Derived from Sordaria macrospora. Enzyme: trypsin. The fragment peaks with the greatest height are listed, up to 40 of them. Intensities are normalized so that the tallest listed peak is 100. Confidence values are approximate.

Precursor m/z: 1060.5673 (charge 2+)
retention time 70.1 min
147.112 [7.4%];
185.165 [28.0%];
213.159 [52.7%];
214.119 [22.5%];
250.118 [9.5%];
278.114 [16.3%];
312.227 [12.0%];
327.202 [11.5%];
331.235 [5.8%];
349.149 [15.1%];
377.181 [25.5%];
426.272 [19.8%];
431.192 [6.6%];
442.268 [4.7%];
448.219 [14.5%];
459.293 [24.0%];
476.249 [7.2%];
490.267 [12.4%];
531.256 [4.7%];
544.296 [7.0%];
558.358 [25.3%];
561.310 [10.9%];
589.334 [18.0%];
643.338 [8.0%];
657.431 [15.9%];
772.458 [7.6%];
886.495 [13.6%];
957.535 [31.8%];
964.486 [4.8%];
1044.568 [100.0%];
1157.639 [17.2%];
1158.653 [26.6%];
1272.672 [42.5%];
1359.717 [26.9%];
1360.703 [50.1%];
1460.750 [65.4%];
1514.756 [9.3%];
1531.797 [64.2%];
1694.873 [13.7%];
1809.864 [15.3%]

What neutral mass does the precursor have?
2119.120 Da, from (m/z − 1.00728) × 2.

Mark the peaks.
147.11 y1 +K, 331.24 y3 +AI, 459.29 y4 +Q, 558.36 y5 +V, 657.43 y6 +V, 772.46 y7 +D, 886.50 y8 +N, 957.54 y9 +A, 1044.57 y10 +S, 1157.64 y11 +I, 1272.67 y12 +D, 1359.72 y13 +S, 1460.75 y14 +T, 1531.80 y15 +A, 1694.87 y16 +Y, 213.16 b2 +VI, 312.23 b3 +V, 426.27 b4 +N, 589.33 b5 +Y, 442.27 y4-NH3, 1514.76 y15-NH3, 643.34 b6-NH3, 185.17 a2, 214.12 int. VN, 250.12 int. NY-CO, 278.11 int. NY, 327.20 int. IVN, 349.15 int. NYA, 377.18 int. VNY, 448.22 int. VNYA, 490.27 int. IVNY

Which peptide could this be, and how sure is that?
VIVNYATSDISANDVVQAIK [0.99]

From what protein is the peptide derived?
Putative trihydroxynaphthalene reductase (tih, A7DWM6), residues 56 to 75.

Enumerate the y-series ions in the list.
y1, y3, y4, y5, y6, y7, y8, y9, y10, y11, y12, y13, y14, y15 and y16.

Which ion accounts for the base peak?
mz=1044.568; ion=y10; description=the last 10 residues (SANDVVQAIK), charge 1+

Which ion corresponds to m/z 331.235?
Assignment for m/z 331.235: y3, i.e. the last 3 residues (AIK), charge 1+.